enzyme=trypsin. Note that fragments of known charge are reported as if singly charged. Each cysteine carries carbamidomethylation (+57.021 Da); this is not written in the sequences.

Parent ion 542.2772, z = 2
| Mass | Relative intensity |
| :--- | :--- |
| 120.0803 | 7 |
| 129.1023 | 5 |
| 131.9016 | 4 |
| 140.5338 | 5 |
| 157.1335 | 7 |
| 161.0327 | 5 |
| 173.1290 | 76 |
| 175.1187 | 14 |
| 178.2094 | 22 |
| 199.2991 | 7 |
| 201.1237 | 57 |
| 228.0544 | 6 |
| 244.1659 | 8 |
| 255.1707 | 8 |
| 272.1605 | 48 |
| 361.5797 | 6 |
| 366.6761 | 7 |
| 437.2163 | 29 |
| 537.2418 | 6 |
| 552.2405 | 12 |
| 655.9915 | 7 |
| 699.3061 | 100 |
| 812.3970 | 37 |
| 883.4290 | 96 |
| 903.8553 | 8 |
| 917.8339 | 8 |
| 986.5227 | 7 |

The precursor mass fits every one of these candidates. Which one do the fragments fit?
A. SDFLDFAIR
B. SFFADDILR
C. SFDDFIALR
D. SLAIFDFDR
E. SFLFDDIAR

D. b and y ions with a match: 1 for A, 1 for B, 1 for C, 8 for D and 1 for E.

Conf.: firm
Explained peaks: 120.0803 -> immonium F | 173.1290 -> a2 | 175.1187 -> y1 | 201.1237 -> b2 | 244.1659 -> a3 | 272.1605 -> b3 | 437.2163 -> y3 | 552.2405 -> y4 | 699.3061 -> y5 | 812.3970 -> y6 | 883.4290 -> y7